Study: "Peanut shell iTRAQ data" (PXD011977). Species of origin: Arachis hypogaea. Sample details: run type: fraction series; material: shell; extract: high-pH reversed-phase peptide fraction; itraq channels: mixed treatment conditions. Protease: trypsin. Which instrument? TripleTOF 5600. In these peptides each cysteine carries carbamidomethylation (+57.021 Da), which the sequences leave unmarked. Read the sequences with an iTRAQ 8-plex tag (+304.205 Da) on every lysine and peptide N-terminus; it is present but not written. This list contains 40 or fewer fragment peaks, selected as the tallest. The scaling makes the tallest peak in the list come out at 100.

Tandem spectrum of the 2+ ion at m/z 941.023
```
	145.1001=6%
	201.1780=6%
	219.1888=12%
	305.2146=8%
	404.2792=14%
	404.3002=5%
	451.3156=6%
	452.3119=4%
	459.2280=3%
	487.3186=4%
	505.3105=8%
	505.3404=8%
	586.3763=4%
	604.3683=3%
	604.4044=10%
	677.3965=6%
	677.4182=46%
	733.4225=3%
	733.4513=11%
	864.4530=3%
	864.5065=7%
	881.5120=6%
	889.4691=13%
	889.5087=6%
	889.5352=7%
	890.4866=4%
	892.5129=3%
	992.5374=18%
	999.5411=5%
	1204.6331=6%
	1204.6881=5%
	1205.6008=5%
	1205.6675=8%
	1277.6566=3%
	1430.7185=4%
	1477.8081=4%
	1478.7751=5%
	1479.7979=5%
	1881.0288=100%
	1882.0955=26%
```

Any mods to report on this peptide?
No.

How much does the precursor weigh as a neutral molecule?
With 1.00728 as the proton mass, (m/z − 1.00728) × 2 = 1880.031 Da.

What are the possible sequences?
  VTVEMQPDPEK, 0.99

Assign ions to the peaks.
305.21 tag ion, 404.28 b1, 451.32 y1, 487.32 b2-H2O, 505.34 b2, 586.38 b3-H2O, 604.40 b3, 677.42 y3, 733.45 b4, 889.51 y5, 992.54 b6, 999.54 y6-H2O, 1204.63 b8, 1277.66 y8, 1430.72 b10

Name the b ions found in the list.
b1, b2, b3, b4, b6, b8 and b10.